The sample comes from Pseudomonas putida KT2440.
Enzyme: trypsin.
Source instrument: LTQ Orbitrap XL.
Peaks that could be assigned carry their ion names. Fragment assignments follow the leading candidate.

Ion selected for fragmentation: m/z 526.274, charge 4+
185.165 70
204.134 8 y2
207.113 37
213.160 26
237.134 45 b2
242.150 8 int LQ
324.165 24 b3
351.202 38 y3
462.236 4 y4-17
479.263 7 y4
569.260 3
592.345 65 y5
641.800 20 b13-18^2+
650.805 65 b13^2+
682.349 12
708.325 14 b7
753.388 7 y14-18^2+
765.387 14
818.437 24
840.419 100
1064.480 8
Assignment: VHSPSAEVQGHGNPILQFGK (confidence 90%)
Theoretical neutral mass: 2101.0705 Da | Share of listed intensity explained: 51% | Bonds covered: 8 of 19 | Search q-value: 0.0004 | From protein: Gamma-butyrobetaine hydroxylase-like N-terminal domain-containing protein (PP_5002, Q88D26) | Location: 36-55 | Species: Pseudomonas putida